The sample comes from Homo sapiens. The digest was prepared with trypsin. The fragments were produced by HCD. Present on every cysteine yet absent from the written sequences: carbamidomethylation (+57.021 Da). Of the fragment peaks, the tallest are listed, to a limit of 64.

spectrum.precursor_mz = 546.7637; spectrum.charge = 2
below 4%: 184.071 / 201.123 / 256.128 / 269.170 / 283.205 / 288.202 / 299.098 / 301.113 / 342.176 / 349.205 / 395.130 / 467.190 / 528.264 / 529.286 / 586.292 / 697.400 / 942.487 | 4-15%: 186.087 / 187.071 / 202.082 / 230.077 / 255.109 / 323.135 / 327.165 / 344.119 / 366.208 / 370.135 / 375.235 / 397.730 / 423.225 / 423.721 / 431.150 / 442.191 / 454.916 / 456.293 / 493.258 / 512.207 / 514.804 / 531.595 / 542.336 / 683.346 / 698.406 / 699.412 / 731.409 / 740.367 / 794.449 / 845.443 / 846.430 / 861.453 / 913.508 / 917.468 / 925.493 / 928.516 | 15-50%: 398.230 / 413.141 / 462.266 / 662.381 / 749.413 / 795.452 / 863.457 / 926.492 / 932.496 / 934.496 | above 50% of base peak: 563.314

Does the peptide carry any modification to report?
Yes. Present: carbamylation on the N-terminus.

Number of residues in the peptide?
Number of residues: 10.

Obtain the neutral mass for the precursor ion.
The m/z less the proton mass (1.00728), all multiplied by 2, is 1091.513 Da.

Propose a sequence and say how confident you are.
[+43.0058]-DANSVTSSLR 0.99

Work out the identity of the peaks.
[(186.087, "internal-AN"), (201.123, "internal-VT"), (202.082, "a2"), (230.077, "b2"), (288.202, "y2"), (344.119, "b3"), (366.208, "y7-H2O++"), (375.235, "y3"), (413.141, "b4-H2O"), (423.225, "y8-H2O++"), (423.721, "y8-NH3++"), (431.150, "b4"), (462.266, "y4"), (512.207, "b5-H2O"), (563.314, "y5"), (662.381, "y6"), (731.409, "y7-H2O"), (749.413, "y7"), (845.443, "y8-H2O"), (846.430, "y8-NH3"), (863.457, "y8"), (917.468, "y9-NH3"), (934.496, "y9")]

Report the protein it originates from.
eIF5-mimic protein 1 (BZW2, Q9Y6E2), residues 199 to 208.

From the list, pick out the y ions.
y2, y3, y4, y5, y6, y7, y8 and y9.

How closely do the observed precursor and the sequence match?
Theory gives m/z 546.7676; the error is then -7.2 ppm.